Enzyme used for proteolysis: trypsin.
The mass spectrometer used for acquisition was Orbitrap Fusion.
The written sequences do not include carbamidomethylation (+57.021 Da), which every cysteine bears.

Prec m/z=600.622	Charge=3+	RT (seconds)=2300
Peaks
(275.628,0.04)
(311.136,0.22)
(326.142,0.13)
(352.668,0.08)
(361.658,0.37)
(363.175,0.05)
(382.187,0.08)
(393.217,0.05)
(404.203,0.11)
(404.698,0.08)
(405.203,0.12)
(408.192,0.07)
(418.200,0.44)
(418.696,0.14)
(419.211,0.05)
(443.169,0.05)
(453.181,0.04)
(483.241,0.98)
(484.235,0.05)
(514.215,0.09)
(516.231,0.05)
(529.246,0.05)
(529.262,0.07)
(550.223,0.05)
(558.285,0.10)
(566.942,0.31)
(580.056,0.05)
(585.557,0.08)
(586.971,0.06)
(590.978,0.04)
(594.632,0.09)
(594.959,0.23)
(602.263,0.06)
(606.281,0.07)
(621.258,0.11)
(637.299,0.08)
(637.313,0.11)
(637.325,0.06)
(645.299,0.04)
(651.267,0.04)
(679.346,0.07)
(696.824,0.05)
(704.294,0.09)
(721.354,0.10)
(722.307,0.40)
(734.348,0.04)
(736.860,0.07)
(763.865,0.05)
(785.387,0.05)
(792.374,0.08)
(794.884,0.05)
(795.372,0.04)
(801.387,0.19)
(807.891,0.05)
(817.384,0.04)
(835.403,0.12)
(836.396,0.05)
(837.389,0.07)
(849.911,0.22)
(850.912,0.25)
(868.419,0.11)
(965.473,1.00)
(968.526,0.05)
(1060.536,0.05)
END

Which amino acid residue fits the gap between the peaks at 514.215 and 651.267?
The difference is 137.052, which corresponds to histidine (H), residue mass 137.059.

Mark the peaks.
311.136,internal FY
326.142,b6^2+
352.668,y5-17^2+
361.658,b7^2+
393.217,y3-18
408.192,internal PFY
418.200,b8^2+
443.169,b4
483.241,y7^2+
514.215,b5
550.223,internal PEDAH
558.285,y4
566.942,y14^3+
594.632,p-18^3+
594.959,p-17^3+
621.258,internal PEDAHA
651.267,b6
679.346,y11^2+
704.294,b7-18
721.354,y5
722.307,b7
736.860,y12^2+
792.374,y13-18^2+
801.387,y13^2+
817.384,b8-18
835.403,b8
849.911,y14^2+
868.419,y6
965.473,y7
1060.536,y8-18

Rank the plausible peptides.
* TPEDAHAIPFYFYTK (confidence 99%)